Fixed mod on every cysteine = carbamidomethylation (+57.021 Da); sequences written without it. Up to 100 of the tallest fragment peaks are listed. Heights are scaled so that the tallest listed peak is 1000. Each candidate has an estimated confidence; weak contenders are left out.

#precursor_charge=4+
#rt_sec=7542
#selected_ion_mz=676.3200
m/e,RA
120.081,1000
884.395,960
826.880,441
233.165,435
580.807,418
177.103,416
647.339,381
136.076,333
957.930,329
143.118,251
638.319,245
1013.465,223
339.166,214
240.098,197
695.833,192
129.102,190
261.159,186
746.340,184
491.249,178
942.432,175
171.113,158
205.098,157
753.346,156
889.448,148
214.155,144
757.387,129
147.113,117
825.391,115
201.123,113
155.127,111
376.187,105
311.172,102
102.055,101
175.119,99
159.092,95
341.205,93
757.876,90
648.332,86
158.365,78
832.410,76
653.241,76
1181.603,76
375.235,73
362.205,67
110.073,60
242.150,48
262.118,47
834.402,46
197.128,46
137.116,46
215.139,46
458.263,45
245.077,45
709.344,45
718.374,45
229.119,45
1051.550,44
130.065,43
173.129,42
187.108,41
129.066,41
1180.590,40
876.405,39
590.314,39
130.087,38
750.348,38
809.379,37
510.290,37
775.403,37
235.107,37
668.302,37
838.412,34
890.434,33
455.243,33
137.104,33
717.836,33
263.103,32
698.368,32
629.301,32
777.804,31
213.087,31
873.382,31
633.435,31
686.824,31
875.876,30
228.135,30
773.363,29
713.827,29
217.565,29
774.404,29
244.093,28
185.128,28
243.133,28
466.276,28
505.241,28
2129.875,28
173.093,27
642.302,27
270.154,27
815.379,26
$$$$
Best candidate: HYAFRIFDFDDDGTLNREDLSR
Probability: 99%
Elemental formula: C119H172N34O39; Calculated monoisotopic mass: 2701.2521 Da; Precursor mass error: -0.4 ppm; Explained intensity: 50%; Cleavages seen: 11 of 21; Source protein: Calcium and integrin-binding protein 1 (CIB1, Q99828); Location: 109-130; Taxon: Homo sapiens; Precursor neutral mass: 2701.251 Da; Residues whose order the peaks leave open: H1-I6, G13-L15, R17-D19, L20-S21
Matched peaks: 102.055 (immonium E), 110.073 (immonium H), 120.081 (immonium F), 136.076 (immonium Y), 173.129 (internal LS-CO), 175.119 (y1), 197.128 (internal TL-H2O), 201.123 (internal LS), 215.139 (internal TL), 228.135 (internal LN), 229.119 (internal DL), 233.165 (internal IF-CO), 235.107 (internal YA), 245.077 (internal ED), 261.159 (internal IF), 263.103 (internal FD), 375.235 (y3), 376.187 (internal IFD), 580.807 (y10 2+), 638.319 (y11 2+), 686.824 (y12-H2O 2+), 695.833 (y12 2+), 753.346 (y13 2+), 775.403 (y6), 826.880 (y14 2+), 875.876 (y15-NH3 2+), 884.395 (y15 2+), 889.448 (y7), 957.930 (y16 2+)

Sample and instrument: The sample derives from Homo sapiens. Tandem mass spectra were obtained by HCD.